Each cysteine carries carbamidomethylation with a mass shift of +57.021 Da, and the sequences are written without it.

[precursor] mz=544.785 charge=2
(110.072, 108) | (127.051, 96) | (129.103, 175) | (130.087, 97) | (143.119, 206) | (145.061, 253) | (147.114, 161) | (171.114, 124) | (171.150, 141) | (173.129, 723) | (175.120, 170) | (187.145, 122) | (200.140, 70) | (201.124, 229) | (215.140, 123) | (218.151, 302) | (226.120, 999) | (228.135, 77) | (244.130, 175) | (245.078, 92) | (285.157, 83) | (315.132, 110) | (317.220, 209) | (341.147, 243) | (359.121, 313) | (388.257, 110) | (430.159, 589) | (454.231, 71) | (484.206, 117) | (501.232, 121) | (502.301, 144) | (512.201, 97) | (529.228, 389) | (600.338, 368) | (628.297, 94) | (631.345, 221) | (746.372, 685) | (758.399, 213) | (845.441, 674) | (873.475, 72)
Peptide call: [+43.0058]-TVVDENAVAK (99%)
Calculated mass: 1087.5510 Da; Explained intensity: 64%; Bonds covered: 9 of 9; Stretches of unproven order: none
Ion assignments: b2-H2O+ at 226.120 | y7+ at 746.372 | y8+ at 845.441 | int. DENA at 430.159 | int. DEN at 359.121 | y2+ at 218.151 | b1+ at 145.061 | y2-NH3+ at 201.124 | y6+ at 631.345 | y3+ at 317.220 | int. AV-CO at 143.119 | y1-H2O+ at 129.103 | b2+ at 244.130 | y1+ at 147.114 | y5+ at 502.301 | int. AV at 171.114 | int. ENA at 315.132 | y4+ at 388.257 | y1-NH3+ at 130.087 | int. DE at 245.078 | int. NAV at 285.157 | y2-H2O+ at 200.140

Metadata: Sample origin: Homo sapiens. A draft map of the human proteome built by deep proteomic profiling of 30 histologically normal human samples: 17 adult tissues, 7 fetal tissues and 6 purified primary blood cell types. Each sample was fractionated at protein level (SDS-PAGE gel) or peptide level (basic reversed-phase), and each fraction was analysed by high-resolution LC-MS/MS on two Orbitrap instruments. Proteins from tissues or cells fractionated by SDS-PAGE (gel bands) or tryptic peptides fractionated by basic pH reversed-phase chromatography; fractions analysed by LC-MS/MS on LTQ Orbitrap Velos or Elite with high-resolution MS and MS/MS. Sample conditions: clinical group: histologically normal; time: adult; material: liver; extract: basic reversed-phase peptide fractionation; method: basic reversed-phase fractionation, LTQ Orbitrap Velos; fraction: 02. The data were collected using HCD fragmentation.